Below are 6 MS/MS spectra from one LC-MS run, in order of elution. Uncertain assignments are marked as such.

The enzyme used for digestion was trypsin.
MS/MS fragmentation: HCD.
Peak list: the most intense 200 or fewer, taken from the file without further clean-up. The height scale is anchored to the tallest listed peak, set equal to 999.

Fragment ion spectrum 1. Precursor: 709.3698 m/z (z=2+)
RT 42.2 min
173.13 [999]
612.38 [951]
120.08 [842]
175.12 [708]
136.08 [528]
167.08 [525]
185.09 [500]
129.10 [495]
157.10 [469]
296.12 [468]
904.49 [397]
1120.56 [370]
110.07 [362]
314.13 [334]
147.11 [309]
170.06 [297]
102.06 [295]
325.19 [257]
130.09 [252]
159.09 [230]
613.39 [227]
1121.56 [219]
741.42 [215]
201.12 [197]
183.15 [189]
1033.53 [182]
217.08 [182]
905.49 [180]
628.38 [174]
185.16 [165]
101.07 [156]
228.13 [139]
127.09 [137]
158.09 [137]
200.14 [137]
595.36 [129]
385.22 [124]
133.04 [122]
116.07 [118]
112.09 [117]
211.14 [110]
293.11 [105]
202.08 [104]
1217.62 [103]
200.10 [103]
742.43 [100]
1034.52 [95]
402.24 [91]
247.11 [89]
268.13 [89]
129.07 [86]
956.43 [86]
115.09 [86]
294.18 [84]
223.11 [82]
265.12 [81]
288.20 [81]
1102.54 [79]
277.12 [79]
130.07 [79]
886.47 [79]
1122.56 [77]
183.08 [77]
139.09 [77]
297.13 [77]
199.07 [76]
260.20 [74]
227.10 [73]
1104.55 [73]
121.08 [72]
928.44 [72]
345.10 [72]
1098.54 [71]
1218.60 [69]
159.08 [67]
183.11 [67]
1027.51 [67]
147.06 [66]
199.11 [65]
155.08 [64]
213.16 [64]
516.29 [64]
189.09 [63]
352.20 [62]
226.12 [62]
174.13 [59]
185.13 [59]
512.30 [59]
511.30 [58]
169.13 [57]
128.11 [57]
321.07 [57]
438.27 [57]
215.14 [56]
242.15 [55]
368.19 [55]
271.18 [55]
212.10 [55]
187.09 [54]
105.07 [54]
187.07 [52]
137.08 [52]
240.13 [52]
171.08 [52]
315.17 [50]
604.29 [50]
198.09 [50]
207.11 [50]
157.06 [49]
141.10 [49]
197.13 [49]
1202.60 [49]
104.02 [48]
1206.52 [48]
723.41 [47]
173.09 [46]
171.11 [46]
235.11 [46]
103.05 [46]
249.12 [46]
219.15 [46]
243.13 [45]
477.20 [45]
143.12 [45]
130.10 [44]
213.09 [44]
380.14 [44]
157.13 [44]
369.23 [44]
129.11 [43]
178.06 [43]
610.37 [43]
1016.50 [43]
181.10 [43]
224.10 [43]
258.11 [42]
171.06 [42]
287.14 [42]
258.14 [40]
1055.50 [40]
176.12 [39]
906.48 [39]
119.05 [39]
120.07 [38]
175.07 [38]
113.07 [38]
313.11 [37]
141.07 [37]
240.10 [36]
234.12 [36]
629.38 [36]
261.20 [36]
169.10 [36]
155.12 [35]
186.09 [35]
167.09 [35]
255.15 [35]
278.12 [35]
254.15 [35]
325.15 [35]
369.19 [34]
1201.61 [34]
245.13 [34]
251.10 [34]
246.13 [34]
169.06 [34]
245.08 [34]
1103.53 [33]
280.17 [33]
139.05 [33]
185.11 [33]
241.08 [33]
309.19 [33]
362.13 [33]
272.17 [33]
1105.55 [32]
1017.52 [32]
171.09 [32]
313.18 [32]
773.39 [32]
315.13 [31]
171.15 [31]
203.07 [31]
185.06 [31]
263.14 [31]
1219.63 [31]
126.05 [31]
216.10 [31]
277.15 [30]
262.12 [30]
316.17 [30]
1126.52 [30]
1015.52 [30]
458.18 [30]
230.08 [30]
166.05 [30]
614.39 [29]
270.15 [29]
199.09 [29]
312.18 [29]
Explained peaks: -
Putative peptide: no reliable match
Measured neutral mass: 1416.725 Da

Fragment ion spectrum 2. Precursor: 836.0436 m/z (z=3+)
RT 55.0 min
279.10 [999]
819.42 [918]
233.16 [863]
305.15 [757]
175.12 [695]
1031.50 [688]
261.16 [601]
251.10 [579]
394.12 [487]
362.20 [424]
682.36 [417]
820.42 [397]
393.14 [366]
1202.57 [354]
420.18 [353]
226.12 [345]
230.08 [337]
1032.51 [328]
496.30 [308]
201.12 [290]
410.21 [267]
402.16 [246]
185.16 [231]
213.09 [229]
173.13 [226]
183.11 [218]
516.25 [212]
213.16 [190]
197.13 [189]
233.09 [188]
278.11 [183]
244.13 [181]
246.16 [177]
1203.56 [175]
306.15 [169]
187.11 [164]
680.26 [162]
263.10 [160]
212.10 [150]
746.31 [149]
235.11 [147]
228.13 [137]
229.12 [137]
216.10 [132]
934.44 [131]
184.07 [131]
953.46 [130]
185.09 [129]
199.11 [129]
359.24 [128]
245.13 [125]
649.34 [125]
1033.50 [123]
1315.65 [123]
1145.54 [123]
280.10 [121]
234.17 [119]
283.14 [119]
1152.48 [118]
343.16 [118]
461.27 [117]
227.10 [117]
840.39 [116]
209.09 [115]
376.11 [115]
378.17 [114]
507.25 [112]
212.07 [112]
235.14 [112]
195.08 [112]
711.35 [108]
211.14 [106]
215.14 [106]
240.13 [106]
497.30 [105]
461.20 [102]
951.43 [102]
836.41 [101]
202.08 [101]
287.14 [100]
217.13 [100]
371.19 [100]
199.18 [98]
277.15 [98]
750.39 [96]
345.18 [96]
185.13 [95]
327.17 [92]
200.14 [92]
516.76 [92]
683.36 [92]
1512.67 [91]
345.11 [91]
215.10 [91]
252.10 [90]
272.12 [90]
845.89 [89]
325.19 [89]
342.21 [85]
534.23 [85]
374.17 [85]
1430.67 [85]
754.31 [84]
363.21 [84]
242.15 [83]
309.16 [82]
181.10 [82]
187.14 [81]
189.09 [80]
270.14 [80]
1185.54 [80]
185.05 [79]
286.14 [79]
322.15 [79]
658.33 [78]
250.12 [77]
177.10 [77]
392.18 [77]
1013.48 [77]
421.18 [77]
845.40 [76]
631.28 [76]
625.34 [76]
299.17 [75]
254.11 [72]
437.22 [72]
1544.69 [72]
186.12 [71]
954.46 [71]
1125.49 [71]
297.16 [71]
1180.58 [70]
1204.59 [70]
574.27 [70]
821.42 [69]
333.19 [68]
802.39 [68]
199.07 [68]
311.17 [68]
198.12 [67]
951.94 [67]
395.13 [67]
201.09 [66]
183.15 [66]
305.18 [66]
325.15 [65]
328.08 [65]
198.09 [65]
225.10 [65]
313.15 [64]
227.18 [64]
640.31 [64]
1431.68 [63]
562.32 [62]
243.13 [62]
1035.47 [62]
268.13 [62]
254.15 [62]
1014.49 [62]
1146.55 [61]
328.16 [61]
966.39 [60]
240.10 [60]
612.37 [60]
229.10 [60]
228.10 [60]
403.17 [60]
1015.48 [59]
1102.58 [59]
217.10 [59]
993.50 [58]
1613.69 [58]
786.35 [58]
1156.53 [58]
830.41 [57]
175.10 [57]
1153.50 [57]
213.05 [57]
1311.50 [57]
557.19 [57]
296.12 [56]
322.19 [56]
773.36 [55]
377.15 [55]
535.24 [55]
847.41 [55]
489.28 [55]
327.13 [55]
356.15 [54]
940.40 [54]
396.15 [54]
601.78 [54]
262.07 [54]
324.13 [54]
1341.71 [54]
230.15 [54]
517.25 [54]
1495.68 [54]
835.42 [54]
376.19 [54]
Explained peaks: 362.20 -> y3, 461.27 -> y4, 562.32 -> y5, 649.34 -> y6, 750.39 -> y7, 993.50 -> y9, 845.40 -> y14 2+, 951.43 -> y16 2+, 261.16 -> b2, 376.19 -> b3, 244.13 -> y2-NH3, 345.18 -> y3-NH3, 233.16 -> a2, 234.17 -> a2 13C, 363.21 -> y3 13C, 951.94 -> y16 2+ 13C
Putative peptide: IFDNDPDFRDDYGWTSTVTNK
Chance of being right: 0.80
Other candidates: anything else, probability 0.20
Measured neutral mass: 2505.109 Da

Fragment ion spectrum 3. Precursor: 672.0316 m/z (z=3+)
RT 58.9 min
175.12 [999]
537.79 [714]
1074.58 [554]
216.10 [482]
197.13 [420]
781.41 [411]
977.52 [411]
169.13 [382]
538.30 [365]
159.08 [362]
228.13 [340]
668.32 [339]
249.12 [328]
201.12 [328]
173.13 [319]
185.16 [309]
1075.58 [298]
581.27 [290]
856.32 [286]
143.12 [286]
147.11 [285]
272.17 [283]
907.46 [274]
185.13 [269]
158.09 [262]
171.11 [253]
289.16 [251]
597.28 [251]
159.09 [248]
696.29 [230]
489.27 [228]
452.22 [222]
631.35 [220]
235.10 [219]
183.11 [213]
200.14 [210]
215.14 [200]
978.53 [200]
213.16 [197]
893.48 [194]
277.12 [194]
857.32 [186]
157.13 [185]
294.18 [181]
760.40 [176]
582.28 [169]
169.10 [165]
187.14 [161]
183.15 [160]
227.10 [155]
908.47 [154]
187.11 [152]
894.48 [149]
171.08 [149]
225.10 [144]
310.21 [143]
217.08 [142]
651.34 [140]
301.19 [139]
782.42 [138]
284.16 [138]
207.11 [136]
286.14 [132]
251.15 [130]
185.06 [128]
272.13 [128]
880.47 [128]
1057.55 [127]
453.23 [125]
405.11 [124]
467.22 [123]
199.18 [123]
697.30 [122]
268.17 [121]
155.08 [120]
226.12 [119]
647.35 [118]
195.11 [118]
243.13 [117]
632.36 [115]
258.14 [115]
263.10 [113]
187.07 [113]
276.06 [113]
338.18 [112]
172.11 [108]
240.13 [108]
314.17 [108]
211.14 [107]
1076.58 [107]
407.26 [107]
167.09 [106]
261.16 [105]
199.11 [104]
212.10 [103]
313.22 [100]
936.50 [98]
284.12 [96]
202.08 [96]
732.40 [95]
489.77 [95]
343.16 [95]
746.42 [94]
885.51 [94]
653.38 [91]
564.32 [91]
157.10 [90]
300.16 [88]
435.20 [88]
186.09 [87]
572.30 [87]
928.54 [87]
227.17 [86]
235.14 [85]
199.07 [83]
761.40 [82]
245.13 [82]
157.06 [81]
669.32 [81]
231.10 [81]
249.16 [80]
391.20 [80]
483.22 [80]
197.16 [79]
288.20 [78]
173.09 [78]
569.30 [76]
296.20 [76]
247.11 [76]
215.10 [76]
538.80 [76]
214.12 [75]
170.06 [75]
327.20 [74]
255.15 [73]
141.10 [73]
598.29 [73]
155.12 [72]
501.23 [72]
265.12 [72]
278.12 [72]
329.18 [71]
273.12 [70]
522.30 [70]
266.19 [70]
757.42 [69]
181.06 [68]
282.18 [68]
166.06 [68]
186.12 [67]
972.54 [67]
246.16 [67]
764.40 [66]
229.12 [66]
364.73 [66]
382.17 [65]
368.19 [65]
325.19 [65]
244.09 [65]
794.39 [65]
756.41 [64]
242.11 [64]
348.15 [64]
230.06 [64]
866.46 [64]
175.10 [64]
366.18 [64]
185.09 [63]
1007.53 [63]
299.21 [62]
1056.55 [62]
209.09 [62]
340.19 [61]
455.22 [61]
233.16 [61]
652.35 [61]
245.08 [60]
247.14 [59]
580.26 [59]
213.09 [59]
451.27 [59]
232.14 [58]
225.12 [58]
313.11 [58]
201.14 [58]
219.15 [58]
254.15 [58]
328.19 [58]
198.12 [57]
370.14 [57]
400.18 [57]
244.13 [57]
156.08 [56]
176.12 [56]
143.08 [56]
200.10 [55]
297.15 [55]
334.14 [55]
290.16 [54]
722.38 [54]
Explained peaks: 175.12 -> y1, 597.28 -> y5, 668.32 -> y6, 781.41 -> y7, 391.20 -> y7 2+, 880.47 -> y8, 977.52 -> y9, 489.27 -> y9 2+, 1074.58 -> y10, 537.79 -> y10 2+, 159.08 -> b2, 216.10 -> b3, 329.18 -> b4, 501.23 -> b6, 158.09 -> y1-NH3, 580.26 -> y5-NH3, 1057.55 -> y10-NH3, 368.19 -> b5-H2O, 483.22 -> b6-H2O, 301.19 -> a4, 228.13 -> internal-GGL, 268.17 -> internal-GLP, 286.14 -> internal-LGD, 294.18 -> internal-PPV, 310.21 -> internal-PVL, 325.19 -> internal-GGLP, 327.20 -> internal-VLGG, 328.19 -> internal-DVL, 343.16 -> internal-GLGD, 407.26 -> internal-LPPV, 176.12 -> y1 13C, 489.77 -> y9 2+ 13C, 538.30 -> y10 2+ 13C, 538.80 -> y10 2+ 13C2, 598.29 -> y5 13C, 669.32 -> y6 13C, 782.42 -> y7 13C, 978.53 -> y9 13C, 1075.58 -> y10 13C, 1076.58 -> y10 13C2
Putative peptide: TGGLGDVLGGLPPVLAGNGH[Carbamidomethyl]R
Chance of being right: 0.35
Other candidates: anything else, probability 0.65
Measured neutral mass: 2013.073 Da

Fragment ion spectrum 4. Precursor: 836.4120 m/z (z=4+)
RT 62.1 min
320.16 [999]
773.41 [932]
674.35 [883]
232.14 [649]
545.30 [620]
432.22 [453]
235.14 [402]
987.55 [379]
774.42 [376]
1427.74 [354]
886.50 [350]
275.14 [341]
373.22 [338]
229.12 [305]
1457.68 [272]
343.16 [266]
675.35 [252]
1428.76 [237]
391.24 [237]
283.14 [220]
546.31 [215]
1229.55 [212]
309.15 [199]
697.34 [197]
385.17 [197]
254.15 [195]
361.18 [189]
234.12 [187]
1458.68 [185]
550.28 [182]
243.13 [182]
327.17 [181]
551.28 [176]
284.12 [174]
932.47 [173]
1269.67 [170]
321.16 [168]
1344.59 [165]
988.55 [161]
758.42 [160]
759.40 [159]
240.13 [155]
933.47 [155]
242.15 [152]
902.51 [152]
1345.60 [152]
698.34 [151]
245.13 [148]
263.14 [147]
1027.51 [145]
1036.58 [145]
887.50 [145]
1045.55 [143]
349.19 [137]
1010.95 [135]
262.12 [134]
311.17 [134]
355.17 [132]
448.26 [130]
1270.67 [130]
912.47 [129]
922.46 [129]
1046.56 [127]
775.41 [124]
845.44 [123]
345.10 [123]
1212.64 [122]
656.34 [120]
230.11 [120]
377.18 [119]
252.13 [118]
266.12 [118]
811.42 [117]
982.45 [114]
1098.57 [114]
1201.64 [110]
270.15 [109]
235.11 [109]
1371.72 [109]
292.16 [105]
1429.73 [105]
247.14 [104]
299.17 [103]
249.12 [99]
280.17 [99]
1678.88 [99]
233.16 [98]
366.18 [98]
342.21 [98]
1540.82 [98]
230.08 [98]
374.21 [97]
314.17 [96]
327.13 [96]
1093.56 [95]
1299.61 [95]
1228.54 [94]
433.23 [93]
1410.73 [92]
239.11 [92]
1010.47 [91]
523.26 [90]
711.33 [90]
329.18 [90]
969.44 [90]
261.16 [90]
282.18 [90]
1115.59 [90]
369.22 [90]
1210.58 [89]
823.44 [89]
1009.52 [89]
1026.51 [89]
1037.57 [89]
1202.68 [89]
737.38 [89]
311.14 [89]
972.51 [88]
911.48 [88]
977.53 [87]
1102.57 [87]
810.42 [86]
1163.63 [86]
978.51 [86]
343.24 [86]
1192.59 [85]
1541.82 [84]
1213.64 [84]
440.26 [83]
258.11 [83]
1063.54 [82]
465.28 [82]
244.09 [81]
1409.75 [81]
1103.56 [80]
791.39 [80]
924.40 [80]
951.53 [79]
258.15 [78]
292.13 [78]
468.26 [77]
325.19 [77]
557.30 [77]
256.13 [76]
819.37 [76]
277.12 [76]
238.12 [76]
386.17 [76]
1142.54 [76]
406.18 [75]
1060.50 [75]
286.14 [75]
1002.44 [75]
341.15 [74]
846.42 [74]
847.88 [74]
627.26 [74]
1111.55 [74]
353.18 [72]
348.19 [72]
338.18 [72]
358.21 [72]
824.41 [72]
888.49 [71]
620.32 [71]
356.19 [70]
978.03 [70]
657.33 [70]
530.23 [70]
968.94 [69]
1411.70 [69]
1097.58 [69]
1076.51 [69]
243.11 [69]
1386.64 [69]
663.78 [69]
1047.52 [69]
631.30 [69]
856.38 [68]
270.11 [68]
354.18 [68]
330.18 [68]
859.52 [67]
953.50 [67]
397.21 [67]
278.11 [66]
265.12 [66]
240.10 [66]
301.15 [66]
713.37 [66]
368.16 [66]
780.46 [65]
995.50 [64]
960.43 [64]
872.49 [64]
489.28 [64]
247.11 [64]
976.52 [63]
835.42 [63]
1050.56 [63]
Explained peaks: 232.14 -> y2, 361.18 -> y3, 432.22 -> y4, 545.30 -> y5, 674.35 -> y6, 773.41 -> y7, 886.50 -> y8, 987.55 -> y9, 1269.67 -> y12, 1427.74 -> y14, 1540.82 -> y15, 320.16 -> b3, 656.34 -> y6-H2O, 1098.57 -> y10-NH3, 1410.73 -> y14-NH3, 292.16 -> a3, 240.10 -> internal-AEG-H2O, 252.13 -> internal-PAT-H2O, 254.15 -> internal-VGP, 256.13 -> internal-TGP, 258.11 -> internal-AEG, 270.15 -> internal-PAT, 283.14 -> internal-GPQ, 309.15 -> internal-PQT-H2O, 314.17 -> internal-EIA, 325.19 -> internal-VGPA, 327.17 -> internal-PQT, 329.18 -> internal-LGTG, 377.18 -> internal-GYVG, 385.17 -> internal-PATD, 321.16 -> b3 13C, 386.17 -> internal-PATD 13C, 433.23 -> y4 13C, 546.31 -> y5 13C, 675.35 -> y6 13C, 774.42 -> y7 13C, 887.50 -> y8 13C, 988.55 -> y9 13C, 1270.67 -> y12 13C, 1541.82 -> y15 13C
Putative peptide: VGYVGPATDFNYDHQHLGTGPQTLVEIAEGR isolated at M+1
Chance of being right: 0.85
Other candidates: anything else, probability 0.15
Formula: C148H221N41O48
Explained intensity: 37%
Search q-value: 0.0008
Measured neutral mass: 3341.619 Da (M+1 peak)

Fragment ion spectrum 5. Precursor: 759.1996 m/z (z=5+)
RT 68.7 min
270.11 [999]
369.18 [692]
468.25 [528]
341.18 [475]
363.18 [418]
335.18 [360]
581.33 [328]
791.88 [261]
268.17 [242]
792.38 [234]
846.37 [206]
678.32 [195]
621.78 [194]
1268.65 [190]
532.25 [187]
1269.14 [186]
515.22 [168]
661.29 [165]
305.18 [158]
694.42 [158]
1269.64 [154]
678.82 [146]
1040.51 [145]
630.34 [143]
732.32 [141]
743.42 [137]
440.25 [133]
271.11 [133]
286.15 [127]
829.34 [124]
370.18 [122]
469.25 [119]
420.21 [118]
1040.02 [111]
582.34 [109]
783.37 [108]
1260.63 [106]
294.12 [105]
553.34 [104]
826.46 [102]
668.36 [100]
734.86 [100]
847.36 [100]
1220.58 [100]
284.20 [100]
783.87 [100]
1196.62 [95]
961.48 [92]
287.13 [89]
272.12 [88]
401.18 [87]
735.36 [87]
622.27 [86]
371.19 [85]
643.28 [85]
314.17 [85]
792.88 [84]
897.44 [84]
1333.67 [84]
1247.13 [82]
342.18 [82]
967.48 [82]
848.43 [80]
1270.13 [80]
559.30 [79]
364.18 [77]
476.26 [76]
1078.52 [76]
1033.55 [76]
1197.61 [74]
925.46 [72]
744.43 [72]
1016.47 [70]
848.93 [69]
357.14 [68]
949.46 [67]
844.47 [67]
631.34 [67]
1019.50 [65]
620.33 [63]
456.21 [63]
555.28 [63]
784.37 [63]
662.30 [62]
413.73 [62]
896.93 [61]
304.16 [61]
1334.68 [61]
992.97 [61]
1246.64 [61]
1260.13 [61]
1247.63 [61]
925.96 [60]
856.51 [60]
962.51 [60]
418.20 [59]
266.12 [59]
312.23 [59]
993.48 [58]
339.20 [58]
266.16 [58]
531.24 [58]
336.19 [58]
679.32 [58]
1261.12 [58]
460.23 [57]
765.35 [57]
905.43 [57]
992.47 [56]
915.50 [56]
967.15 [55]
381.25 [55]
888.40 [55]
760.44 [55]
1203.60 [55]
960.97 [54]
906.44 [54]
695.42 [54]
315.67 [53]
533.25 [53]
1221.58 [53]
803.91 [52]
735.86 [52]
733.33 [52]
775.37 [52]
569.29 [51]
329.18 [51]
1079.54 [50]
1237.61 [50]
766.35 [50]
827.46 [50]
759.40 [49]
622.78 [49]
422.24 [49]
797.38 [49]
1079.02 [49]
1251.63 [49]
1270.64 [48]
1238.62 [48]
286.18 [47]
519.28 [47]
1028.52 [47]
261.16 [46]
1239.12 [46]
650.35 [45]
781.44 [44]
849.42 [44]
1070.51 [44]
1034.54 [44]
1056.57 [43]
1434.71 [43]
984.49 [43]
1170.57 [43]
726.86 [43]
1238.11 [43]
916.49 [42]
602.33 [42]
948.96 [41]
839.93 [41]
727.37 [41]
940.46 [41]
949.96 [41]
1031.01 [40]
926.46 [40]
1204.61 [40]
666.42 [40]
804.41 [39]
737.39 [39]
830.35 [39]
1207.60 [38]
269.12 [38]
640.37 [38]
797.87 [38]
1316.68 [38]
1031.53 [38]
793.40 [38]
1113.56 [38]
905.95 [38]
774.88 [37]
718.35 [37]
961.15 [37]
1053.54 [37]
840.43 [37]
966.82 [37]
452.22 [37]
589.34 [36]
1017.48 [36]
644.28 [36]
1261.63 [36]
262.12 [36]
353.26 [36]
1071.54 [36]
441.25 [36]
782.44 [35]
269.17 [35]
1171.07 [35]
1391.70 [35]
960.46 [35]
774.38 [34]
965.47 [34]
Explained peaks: -
Putative peptide: unassigned
Measured neutral mass: 3790.962 Da

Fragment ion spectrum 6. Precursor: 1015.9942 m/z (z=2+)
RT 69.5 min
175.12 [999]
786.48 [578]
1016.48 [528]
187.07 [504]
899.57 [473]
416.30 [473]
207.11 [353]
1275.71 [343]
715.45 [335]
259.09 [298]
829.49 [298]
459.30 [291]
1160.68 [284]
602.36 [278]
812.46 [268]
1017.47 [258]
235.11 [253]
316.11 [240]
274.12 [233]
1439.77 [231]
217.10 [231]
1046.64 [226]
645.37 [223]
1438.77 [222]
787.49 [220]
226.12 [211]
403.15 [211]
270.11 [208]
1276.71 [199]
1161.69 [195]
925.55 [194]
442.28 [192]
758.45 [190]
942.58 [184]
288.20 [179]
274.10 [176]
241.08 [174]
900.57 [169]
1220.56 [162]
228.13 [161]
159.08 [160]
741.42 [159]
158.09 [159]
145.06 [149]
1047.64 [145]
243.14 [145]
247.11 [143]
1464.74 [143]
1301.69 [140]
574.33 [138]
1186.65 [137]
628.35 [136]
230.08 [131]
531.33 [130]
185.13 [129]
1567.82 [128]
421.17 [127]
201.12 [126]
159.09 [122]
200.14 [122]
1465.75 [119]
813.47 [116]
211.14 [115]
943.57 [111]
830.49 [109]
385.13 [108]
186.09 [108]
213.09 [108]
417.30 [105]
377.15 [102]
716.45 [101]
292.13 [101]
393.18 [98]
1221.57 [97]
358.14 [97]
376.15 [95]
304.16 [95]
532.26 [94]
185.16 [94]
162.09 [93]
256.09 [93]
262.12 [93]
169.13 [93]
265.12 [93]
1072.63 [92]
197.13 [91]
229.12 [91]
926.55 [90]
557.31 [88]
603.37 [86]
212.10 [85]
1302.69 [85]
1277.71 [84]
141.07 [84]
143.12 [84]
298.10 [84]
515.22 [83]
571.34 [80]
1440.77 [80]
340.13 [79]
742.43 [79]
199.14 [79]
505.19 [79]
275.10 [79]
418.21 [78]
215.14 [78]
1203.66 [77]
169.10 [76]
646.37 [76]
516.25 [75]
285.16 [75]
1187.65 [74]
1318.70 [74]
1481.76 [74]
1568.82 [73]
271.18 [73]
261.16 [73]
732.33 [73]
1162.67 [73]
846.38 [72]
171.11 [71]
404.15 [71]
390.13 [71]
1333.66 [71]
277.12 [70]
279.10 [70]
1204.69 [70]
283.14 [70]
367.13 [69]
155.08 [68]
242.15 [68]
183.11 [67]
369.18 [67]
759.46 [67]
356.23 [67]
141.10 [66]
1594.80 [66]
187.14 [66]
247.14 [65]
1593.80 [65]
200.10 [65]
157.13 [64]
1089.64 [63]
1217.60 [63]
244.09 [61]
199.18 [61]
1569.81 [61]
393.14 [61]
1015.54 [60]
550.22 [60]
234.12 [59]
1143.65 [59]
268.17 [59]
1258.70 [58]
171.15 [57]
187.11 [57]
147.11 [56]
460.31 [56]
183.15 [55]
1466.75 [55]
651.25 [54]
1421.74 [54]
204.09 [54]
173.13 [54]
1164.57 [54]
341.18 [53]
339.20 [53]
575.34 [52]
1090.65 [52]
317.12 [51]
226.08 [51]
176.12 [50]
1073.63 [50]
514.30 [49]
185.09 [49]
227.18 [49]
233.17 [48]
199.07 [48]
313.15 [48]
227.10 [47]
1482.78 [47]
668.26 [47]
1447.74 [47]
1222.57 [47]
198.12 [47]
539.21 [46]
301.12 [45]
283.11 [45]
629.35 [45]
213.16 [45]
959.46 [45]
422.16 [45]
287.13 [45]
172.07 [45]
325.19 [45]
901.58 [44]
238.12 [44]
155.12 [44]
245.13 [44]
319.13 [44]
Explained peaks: 175.12 -> y1, 288.20 -> y2, 459.30 -> y3, 574.33 -> y4, 645.37 -> y5, 758.45 -> y6, 829.49 -> y7, 942.58 -> y8, 1089.64 -> y9, 1203.66 -> y10, 1318.70 -> y11, 1481.76 -> y12, 235.11 -> b2, 292.13 -> b3, 421.17 -> b4, 550.22 -> b5, 158.09 -> y1-NH3, 271.18 -> y2-NH3, 442.28 -> y3-NH3, 557.31 -> y4-NH3, 628.35 -> y5-NH3, 741.42 -> y6-NH3, 812.46 -> y7-NH3, 925.55 -> y8-NH3, 1072.63 -> y9-NH3, 1186.65 -> y10-NH3, 1301.69 -> y11-NH3, 1464.74 -> y12-NH3, 1593.80 -> y13-NH3, 217.10 -> b2-H2O, 274.12 -> b3-H2O, 207.11 -> a2, 256.09 -> internal-SGE-H2O, 274.10 -> internal-SGE, 298.10 -> internal-GEE-H2O, 316.11 -> internal-GEE, 377.15 -> internal-DNF, 393.14 -> internal-YDN, 403.15 -> internal-SGEE, 176.12 -> y1 13C, 275.10 -> internal-SGE 13C, 317.12 -> internal-GEE 13C, 404.15 -> internal-SGEE 13C, 460.31 -> y3 13C, 575.34 -> y4 13C, 629.35 -> y5-NH3 13C, 646.37 -> y5 13C, 742.43 -> y6-NH3 13C, 759.46 -> y6 13C, 813.47 -> y7-NH3 13C, 830.49 -> y7 13C, 926.55 -> y8-NH3 13C, 943.57 -> y8 13C, 1073.63 -> y9-NH3 13C, 1187.65 -> y10-NH3 13C, 1302.69 -> y11-NH3 13C, 1594.80 -> y13-NH3 13C
Putative peptide: FSGEEYDNFLALADK[Carbamyl]LR
Chance of being right: 0.80
Other candidates: anything else, probability 0.20
Measured neutral mass: 2029.974 Da